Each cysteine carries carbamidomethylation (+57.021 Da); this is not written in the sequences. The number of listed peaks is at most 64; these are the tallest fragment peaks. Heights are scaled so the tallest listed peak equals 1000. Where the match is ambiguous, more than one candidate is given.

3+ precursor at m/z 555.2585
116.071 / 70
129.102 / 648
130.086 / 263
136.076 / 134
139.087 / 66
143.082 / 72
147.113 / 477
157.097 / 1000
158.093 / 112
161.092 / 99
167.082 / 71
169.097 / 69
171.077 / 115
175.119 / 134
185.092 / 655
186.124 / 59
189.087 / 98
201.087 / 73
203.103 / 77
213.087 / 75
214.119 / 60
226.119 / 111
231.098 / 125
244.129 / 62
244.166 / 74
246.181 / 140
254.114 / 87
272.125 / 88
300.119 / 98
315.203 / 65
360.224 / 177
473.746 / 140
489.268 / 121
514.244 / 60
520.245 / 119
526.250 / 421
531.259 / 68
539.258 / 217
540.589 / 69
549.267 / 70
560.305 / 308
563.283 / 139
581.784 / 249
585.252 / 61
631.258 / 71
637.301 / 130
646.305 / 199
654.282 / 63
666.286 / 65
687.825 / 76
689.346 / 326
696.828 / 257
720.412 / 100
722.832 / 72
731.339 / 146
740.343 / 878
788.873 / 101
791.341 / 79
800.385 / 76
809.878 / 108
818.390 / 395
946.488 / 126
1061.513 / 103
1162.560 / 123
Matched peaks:
147.113 y1 +K
246.181 y2 +V
360.224 y3 +N
489.268 y4 +E
560.305 y5 +A
689.346 y6 +E
818.390 y7 +E
946.488 y8 +K
473.746 y8(2+)
1061.513 y9 +D
531.259 y9(2+)
1162.560 y10 +T
581.784 y10(2+)
646.305 y11(2+) +E
696.828 y12(2+) +T
740.343 y13(2+) +S
788.873 y14(2+) +P
526.250 y14(3+)
185.092 b2 +SP
272.125 b3 +S
129.102 y1-H2O
130.086 y1-NH3
800.385 y7-H2O
637.301 y11-H2O(2+)
687.825 y12-H2O(2+)
731.339 y13-H2O(2+)
167.082 b2-H2O
254.114 b3-H2O
585.252 b6-H2O
157.097 a2
244.129 a3
161.092 ST-CO internal
171.077 ST-H2O internal
186.124 NV-CO internal
189.087 ST internal
201.087 EA internal
203.103 TE-CO internal
213.087 TE-H2O internal
214.119 NV internal
231.098 TE internal
631.258 PSTETD internal
Peptide call: SPSTETDKEEAENVK - secure
Modified residues: none
Chemical formula: C67H110N18O31
Calculated mass: 1662.7584 Da
Intensity explained: 80%
Bond coverage: 14 of 14
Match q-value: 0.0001
Taxon: Sparus aurata
Stretches of unproven order: none

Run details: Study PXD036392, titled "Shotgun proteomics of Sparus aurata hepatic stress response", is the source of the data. Sample organism: Sparus aurata. Sample conditions: material: liver; trial: overcrowding; time: 54 days. The enzyme used for digestion was trypsin. MS instrument: Q Exactive.